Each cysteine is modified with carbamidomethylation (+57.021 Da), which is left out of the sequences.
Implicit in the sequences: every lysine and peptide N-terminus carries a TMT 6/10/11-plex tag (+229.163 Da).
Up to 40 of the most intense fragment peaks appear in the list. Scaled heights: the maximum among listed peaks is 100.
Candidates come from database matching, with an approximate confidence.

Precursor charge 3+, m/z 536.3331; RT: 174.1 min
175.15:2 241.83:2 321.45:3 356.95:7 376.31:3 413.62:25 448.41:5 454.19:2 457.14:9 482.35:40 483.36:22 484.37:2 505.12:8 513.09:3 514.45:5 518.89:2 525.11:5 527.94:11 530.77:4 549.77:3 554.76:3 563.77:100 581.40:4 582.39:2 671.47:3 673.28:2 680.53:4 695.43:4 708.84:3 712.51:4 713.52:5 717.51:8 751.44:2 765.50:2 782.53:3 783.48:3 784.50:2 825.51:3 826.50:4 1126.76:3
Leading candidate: AVLQALSNVPPLR
Conf.: 99%
Theoretical neutral mass: 1605.9769 Da | Error: +0.3 ppm | Share of listed intensity explained: 58% | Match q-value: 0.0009 | Source protein: Ubiquitin carboxyl-terminal hydrolase 39 (USP39, Q53GS9) | Protein's organism: Homo sapiens
Peak identities:
175.15,y1+
482.35,y4+
241.83,y4++
581.40,y5+
782.53,y7+
712.51,b5+
825.51,b6+
413.62,b6++
457.14,b7++
563.77,b9++

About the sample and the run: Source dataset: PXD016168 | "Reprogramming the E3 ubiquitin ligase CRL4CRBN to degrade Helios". organism=Homo sapiens. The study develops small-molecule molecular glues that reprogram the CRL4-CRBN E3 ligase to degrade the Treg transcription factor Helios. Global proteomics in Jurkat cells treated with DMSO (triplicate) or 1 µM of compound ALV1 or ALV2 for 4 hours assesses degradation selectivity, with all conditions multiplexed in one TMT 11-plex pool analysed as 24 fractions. Conditions of this sample: run type: fraction series; strain: Jurkat; material: cells; health: T-cell acute lymphoblastic leukemia cell line; time: 4 hours; tmt channels: vehicle (DMSO) x3, ALV1 1 µM, ALV2 1 µM; fraction: 22. The proteins were cleaved with trypsin. The instrument in this experiment was Orbitrap Fusion Lumos; ions were fragmented by CID. Fragment tolerance: 0.5 m/z.